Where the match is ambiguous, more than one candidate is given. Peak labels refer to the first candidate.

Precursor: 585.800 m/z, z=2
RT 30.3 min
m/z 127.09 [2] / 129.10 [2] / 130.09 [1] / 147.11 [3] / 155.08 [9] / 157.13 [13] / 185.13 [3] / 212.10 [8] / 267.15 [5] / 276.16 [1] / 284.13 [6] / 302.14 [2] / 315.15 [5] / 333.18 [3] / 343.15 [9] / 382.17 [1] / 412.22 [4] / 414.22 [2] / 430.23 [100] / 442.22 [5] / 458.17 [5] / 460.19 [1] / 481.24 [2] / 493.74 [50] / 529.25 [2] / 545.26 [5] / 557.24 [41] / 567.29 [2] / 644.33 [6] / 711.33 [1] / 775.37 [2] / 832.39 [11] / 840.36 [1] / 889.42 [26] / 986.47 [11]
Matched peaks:
- y1 +K, 147.11
- y2 +E, 276.16
- y3 +G, 333.18
- y4 +P, 430.23
- y5 +D, 545.26
- y6 +V, 644.33
- y7 +M, 775.37
- y8 +G, 832.39
- y9 +G, 889.42
- y10 +P, 986.47
- y10 2+, 493.74
- b2 +AI, 185.13
- y1-H2O, 129.10
- y1-NH3, 130.09
- y4-H2O, 412.22
- a2, 157.13
- PG-CO internal, 127.09
- PG internal, 155.08
- PGG internal, 212.10
- PGE internal, 284.13
- PGGM internal, 343.15
- PGGMV internal, 442.22
- PGGMVD internal, 557.24
Possible peptides:
1) AIPGGMVDPGEK | almost certain
Mods: none | Elemental formula: C50H83N13O17S | Theoretical neutral mass: 1169.5751 Da | Matched intensity: 91% | Protein match: ADP-ribose pyrophosphatase, mitochondrial (NUDT9, Q9BW91) | Residues: 211-222 | Organism: Homo sapiens | Stretches of unproven order: A1-I2

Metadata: Sample: Homo sapiens. Precursors were fragmented using HCD.